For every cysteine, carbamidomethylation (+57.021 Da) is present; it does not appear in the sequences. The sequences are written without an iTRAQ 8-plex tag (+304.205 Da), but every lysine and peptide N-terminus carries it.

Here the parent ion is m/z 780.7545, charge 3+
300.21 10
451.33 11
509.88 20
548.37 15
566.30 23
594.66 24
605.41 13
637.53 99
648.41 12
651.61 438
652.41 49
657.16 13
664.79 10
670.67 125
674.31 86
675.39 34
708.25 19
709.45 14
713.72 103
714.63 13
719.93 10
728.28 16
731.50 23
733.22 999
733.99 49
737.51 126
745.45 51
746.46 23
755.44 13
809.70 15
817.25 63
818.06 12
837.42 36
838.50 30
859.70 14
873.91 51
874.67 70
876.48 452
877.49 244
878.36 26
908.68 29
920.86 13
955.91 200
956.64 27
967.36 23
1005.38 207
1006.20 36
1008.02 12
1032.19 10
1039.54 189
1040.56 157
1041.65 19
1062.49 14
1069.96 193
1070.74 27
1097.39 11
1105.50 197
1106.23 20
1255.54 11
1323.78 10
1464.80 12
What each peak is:
509.88,b7(2+)
566.30,b8(2+)
651.61,b10(2+)
733.22,b11(2+)
745.45,y14-18(2+)
817.25,b13(2+)
873.91,b14(2+)
876.48,y8
877.49,y8+i
955.91,b15(2+)
1005.38,b16(2+)
1039.54,y9
1040.56,y9+i
1069.96,b17(2+)
1105.50,b18(2+)
1464.80,b11
Suggested sequence: GRLDSGQLGLYPANYVEAI (confident)
Modifications: only the fixed ones
Calculated mass: 2339.2428 Da
Intensity explained: 72%
Backbone bonds with an ion: 10 of 18
Neutral mass: 2339.242 Da

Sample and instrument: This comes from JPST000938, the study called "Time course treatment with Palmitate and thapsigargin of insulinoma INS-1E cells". The sample under study is from Rattus rattus. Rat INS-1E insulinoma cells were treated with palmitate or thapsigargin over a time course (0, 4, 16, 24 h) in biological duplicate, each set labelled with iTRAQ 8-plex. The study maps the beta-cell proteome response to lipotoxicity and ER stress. Sample details: material: INS-1E insulinoma cells; strain: INS-1E. Protease used: trypsin. MS instrument: LTQ Orbitrap Velos | fragmentation: CID. Fragment masses are of low resolution, good to about 0.5 m/z.